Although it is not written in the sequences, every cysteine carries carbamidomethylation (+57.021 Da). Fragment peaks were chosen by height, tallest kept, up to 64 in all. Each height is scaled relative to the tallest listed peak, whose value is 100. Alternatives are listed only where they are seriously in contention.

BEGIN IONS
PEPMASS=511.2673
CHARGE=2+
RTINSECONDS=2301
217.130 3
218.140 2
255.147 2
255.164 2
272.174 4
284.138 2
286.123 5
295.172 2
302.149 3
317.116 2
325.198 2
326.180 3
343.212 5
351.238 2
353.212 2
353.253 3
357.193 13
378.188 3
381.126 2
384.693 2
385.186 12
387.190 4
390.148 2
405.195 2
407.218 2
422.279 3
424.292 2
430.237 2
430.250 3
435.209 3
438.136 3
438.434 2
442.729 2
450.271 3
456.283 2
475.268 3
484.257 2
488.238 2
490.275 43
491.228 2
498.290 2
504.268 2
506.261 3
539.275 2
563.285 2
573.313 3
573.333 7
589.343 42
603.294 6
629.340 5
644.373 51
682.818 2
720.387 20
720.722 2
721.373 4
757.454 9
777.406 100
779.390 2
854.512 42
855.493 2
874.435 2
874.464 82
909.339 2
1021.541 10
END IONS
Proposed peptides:
1. FPGMVFAPR (99%)
Molecular formula: C49H72N12O10S | Monoisotopic mass: 1020.5215 Da | Precursor error: -1.4 ppm | Share of listed intensity explained: 57% | Backbone bonds with an ion: 7 of 8 | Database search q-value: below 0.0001 | Source protein: Tol-Pal system protein TolB (tolB, Q9A3H4) | Organism: Caulobacter vibrioides
Explained peaks:
y7: 777.406
y8: 874.464
y4: 490.275
y5: 589.343
y6: 720.387
internal PGMVFA: 603.294
internal PGM: 286.123
y3: 343.212
y2: 272.174
b3: 302.149
y3-NH3: 326.180
a2: 217.130
y5^2+: 295.172
b3-H2O: 284.138
y3-H2O: 325.198
y2-NH3: 255.147

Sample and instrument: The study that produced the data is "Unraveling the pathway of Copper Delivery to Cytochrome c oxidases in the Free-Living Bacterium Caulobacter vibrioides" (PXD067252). Taxonomy: Caulobacter vibrioides NA1000. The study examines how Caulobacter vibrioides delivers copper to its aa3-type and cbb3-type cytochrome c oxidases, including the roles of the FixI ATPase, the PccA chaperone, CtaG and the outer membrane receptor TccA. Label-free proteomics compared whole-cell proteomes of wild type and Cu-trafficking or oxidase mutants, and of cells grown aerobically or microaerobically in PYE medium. Experimental condition: strain: NA1000; material: whole cells. For digestion, trypsin was used. The measurements were made on timsTOF Pro.